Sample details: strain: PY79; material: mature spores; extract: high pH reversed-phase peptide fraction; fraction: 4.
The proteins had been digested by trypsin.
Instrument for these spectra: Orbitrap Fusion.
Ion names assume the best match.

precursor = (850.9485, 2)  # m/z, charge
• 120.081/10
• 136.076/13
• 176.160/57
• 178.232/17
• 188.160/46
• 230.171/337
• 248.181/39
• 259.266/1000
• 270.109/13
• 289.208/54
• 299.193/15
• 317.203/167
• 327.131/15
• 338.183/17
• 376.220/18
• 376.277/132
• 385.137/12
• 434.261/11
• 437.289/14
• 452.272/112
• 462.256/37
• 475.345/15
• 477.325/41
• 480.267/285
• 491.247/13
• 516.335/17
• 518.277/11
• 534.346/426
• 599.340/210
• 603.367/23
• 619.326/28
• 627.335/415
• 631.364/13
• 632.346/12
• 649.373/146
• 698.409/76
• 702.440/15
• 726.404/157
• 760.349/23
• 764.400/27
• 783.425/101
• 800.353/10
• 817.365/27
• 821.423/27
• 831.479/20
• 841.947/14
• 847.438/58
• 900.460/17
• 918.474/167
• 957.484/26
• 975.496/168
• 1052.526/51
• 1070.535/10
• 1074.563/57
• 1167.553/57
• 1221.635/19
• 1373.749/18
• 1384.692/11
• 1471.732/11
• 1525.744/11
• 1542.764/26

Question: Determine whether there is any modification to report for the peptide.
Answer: Yes, it bears a TMT 6/10/11-plex tag on the N-terminus, deamidation on N9 and a TMT 6/10/11-plex tag on K12.

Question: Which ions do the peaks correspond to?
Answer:
376.28	y1+
477.33	y2+
534.35	y3+
649.37	y4+
764.40	y5+
821.42	y6+
918.47	y7+
975.50	y8+
1074.56	y9+
1221.64	y10+
1384.69	y11+
317.20	b1+
480.27	b2+
627.34	b3+
726.40	b4+
783.43	b5+
1052.53	b8+
1167.55	b9+
516.34	y3-H2O+
631.36	y4-H2O+
632.35	y4-NH3+
900.46	y7-H2O+
957.48	y8-H2O+
462.26	b2-H2O+
289.21	a1+
452.27	a2+
599.34	a3+
698.41	a4+
841.95	precursor-H2O++
270.11	internal-PGD
327.13	internal-GPGD
385.14	internal-PGDN(deam)
120.08	imm. F
136.08	imm. Y
230.17	intact tag

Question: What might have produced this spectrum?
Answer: (tmt)-SYFVGPGDN(deam)GTK(tmt)
How sure: near certain, 99%

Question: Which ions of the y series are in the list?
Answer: y1, y2, y3, y4, y5, y6, y7, y8, y9, y10 and y11.